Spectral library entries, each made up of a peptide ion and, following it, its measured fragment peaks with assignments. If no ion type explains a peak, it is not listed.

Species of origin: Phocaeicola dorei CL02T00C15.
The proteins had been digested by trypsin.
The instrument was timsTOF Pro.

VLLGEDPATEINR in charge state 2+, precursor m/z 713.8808
326.244 = 13 (b3); 383.270 = 7 (b4)
400.724 = 5 (y7++); 413.236 = 7 (internal-LLGE)
415.185 = 31 (internal-LGED); 512.305 = 6 (b5)
513.284 = 6 (y4-H2O); 531.293 = 10 (y4)
607.803 = 77 (y11++); 627.339 = 8 (b6)
632.340 = 17 (y5); 664.346 = 29 (y12++)
685.362 = 5 (y6-H2O); 703.372 = 11 (y6)
705.380 = 9 (precursor-NH3++); 800.425 = 100 (y7)
915.448 = 27 (y8); 1044.490 = 13 (y9)
1101.519 = 29 (y10); 1214.597 = 13 (y11)
Reliability: near certain, 99%

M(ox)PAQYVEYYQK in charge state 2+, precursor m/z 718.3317
275.173 = 10 (y2); 297.154 = 13 (internal-PAQ)
316.133 = 45 (b3); 426.177 = 10 (b4-H2O)
438.229 = 13 (y3); 444.189 = 26 (b4)
601.295 = 37 (y4); 607.247 = 22 (b5)
644.814 = 31 (y10++); 678.325 = 18 (a6)
686.335 = 100 (precursor-CH4SO++); 706.322 = 14 (b6)
709.324 = 18 (precursor-H2O++); 709.828 = 37 (precursor-NH3++)
730.342 = 52 (y5); 811.397 = 11 (y6-H2O)
829.405 = 66 (y6); 835.366 = 19 (b7)
992.478 = 32 (y7); 998.424 = 9 (b8)
1120.520 = 13 (y8); 1191.565 = 13 (y9)
Reliability: near certain, 99%

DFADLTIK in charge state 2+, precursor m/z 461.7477
235.108 = 26 (a2); 245.095 = 3 (b2-H2O)
260.198 = 7 (y2); 263.102 = 4 (b2)
300.157 = 4 (internal-ADL); 312.157 = 4 (internal-DLT-H2O)
330.166 = 2 (internal-DLT); 334.139 = 3 (b3)
361.241 = 8 (y3); 401.204 = 20 (internal-ADLT)
443.250 = 1 (internal-DLTI); 449.164 = 3 (b4)
452.741 = 2 (precursor-H2O++); 456.315 = 3 (y4-H2O)
474.328 = 12 (y4); 571.349 = 2 (y5-H2O)
589.356 = 30 (y5); 642.389 = 5 (y6-H2O)
660.391 = 100 (y6)
Reliability: near certain, 99%

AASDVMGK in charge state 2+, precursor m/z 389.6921
204.136 = 6 (y2); 302.134 = 16 (internal-SDV)
335.174 = 33 (y3); 345.169 = 12 (y7-H2O++)
381.185 = 12 (precursor-NH3++); 433.176 = 9 (internal-SDVM)
434.244 = 27 (y4); 549.272 = 17 (y5)
636.303 = 100 (y6); 707.338 = 34 (y7)
Reliability: near certain, 99%

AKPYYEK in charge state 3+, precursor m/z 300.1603
258.145 = 20 (y2-H2O); 276.155 = 23 (y2)
439.223 = 59 (y3); 443.232 = 27 (b4-NH3)
602.280 = 100 (y4); 699.334 = 55 (y5)
Reliability: very likely, 95%